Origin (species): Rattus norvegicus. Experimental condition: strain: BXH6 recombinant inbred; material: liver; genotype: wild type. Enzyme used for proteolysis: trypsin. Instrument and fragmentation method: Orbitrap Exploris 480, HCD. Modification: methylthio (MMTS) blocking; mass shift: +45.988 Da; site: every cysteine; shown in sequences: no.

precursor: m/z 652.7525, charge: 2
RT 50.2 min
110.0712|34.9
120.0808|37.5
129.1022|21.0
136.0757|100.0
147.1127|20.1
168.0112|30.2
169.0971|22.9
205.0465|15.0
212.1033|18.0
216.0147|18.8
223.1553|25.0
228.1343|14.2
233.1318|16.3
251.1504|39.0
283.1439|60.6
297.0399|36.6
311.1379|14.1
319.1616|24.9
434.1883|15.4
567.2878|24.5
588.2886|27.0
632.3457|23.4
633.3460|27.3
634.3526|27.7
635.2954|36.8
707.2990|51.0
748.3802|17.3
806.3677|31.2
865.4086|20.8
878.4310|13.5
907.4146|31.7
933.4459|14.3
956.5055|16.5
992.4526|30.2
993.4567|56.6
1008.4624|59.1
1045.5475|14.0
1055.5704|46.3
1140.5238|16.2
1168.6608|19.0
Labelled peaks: y1 at 147.1127, y3 at 319.1616, y4 at 434.1883, y6 at 707.2990, y7 at 806.3677, y8 at 907.4146, y9 at 1008.4624, b2 at 297.0399, y1-H2O at 129.1022
Interpretation: CM[+15.9949]TTVSWDGDK
Probability: 99%
Chemical formula: C52H81N13O20S3
Calculated monoisotopic mass: 1303.4883 Da
Precursor error: +1.6 ppm
Matched intensity: 25%
Cleavages seen: 7 of 10
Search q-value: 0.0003
Species: Rattus norvegicus
Observed mass: 1303.490 Da
Order not shown by the fragments: C1-M2, S6-W7, G9-D10